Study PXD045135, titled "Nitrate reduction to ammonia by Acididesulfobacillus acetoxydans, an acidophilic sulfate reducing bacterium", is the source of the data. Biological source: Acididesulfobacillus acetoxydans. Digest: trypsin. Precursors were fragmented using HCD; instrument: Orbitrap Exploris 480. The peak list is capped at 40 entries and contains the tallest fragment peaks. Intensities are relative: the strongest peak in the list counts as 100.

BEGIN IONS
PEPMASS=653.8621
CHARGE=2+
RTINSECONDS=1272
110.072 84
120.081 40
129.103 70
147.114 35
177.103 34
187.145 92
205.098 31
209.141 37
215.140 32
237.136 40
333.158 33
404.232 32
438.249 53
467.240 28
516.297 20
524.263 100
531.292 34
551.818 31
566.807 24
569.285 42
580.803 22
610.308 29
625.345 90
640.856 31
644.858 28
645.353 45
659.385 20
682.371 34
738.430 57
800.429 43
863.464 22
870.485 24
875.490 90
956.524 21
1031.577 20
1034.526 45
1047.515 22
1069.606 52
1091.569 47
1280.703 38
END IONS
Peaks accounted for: 147.114 is y1 +K; 625.345 is y6; 738.430 is y7 +I; 875.490 is y8 +H; 438.249 is y8++; 1031.577 is y10 +GV; 516.297 is y10++; 551.818 is y11++ +A; 205.098 is b2 +GF; 333.158 is b4 +AG; 569.285 is b6 +VH; 682.371 is b7 +I; 467.240 is b10++ +GGH; 1047.515 is b11 +N; 524.263 is b11++; 580.803 is b12++ +I; 129.103 is y1-H2O; 177.103 is a2; 644.858 is parent-H2O++; 209.141 is VH-CO internal; 237.136 is VH internal; 110.072 is immonium H; 120.081 is immonium F
Candidate: GFAGVHIGGHNIK, probability 0.99
Modifications: none
Intensity explained: 62%
Bonds covered: 9 of 12
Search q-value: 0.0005
Neutral mass: 1305.710 Da
Peptide ends: one end was not made by the enzyme
Order not shown by the fragments: G1-F2, G8-H10